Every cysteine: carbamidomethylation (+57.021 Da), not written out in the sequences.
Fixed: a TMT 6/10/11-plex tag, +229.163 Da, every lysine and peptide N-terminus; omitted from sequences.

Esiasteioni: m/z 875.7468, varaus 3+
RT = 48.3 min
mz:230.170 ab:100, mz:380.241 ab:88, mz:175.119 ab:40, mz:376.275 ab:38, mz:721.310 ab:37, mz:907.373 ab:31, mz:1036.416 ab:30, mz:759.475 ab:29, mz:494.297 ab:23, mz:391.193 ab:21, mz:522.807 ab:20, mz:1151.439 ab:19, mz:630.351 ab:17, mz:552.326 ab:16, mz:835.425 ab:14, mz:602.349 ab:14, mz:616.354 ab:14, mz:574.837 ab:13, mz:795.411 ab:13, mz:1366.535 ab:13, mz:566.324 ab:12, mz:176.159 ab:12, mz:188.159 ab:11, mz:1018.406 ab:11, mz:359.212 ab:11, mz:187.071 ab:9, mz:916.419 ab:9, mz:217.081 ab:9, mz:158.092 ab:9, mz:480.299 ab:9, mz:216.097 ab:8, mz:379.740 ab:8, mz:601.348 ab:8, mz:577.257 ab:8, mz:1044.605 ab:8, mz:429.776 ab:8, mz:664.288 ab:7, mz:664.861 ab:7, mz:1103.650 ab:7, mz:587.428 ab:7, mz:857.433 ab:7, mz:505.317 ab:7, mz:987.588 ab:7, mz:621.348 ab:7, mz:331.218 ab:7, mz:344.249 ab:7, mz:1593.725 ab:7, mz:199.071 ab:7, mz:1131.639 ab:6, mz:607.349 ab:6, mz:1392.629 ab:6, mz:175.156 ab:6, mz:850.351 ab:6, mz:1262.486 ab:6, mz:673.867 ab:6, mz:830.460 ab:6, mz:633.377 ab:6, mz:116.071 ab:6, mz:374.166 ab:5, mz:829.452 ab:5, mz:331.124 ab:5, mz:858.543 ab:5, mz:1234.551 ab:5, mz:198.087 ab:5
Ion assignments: y1 +R (175.12), y3 +SE (391.19), y5 +GE (577.26), y6 +S (664.29), y7 +G (721.31), y8 +E (850.35), y9 +G (907.37), y10 +E (1036.42), y11 +D (1151.44), y13 +SQ (1366.54), b1 +K (587.43), b3 +GD (759.48), b3^2+ (380.24), b4 +V (858.54), b4^2+ (429.78), b5 +E (987.59), b5^2+ (494.30), b6 +G (1044.61), b6^2+ (522.81), b7 +S (1131.64), b7^2+ (566.32), b8^2+ +Q (630.35), b9^2+ +S (673.87), b11^2+ +QD (795.41), y1-NH3 (158.09), y3-NH3 (374.17), y10-H2O (1018.41), y12-NH3 (1262.49), b8-H2O^2+ (621.35), b9-H2O^2+ (664.86), a7 (1103.65), EG internal (187.07), SQ-H2O internal (198.09), ES-H2O internal (199.07), SQ internal (216.10), ES internal (217.08), SQD internal (331.12), cleaved tag (230.17)
ID: KGDVEGSQSQDEGEGSGESER
Confidence in the match: 99%
Chemical formula: C98[13C]8H171N29[15N]2O46; Explained intensity: 72%; Cleavages seen: 17 of 20; Protein: Structural maintenance of chromosomes protein 3 (SMC3, Q9UQE7); Location: 1059-1079; Species: Homo sapiens; Order not fixed by the main ion series: G2-D3, G17-E18, S19-E20

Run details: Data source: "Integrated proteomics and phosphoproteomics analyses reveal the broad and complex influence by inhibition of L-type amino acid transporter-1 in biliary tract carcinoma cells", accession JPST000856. Sample origin: Homo sapiens. Recorded for this sample: strain: KKU-213; material: biliary tract cancer cells; extract: whole proteome. Cleaved with trypsin. Spectra from Q Exactive.